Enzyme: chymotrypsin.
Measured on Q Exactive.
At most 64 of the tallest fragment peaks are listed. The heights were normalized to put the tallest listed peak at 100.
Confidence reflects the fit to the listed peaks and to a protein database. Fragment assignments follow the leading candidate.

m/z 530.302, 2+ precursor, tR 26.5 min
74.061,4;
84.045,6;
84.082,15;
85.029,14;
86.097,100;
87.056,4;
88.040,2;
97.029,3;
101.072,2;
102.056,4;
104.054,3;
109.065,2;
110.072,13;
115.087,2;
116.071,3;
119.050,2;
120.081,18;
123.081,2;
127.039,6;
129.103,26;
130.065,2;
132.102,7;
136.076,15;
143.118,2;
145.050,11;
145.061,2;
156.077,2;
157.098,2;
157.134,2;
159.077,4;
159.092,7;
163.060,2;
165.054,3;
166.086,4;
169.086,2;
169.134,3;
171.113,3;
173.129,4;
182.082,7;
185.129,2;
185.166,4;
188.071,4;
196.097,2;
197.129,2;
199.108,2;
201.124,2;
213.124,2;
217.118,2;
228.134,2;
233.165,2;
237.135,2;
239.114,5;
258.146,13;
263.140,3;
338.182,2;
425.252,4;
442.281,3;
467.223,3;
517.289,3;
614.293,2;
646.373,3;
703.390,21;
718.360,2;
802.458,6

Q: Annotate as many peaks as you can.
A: immonium L/I at 86.097, immonium F at 120.081, int. VG-CO at 129.103, y1+ at 132.102, b2+ at 145.061, int. VG at 157.098, y2-H2O+ at 171.113, b3+ at 258.146, y4-NH3+ at 425.252, y4+ at 442.281, y6+ at 646.373, y7+ at 703.390, y8+ at 802.458

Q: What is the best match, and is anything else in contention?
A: SGLVGGFPRGL, 99%

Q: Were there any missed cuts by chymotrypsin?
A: The number of missed sites is 1: after L3.

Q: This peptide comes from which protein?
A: Cell shape-determining protein MreC (NITMOv2_0869, A0A0K2G8W5), residues 225 to 235.

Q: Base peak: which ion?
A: That's immonium L/I at m/z 86.097, in other words the immonium ion of leucine or isoleucine.

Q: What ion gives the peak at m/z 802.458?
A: The peak at m/z 802.458 is y8+: the last 8 residues (VGGFPRGL), charge 1+.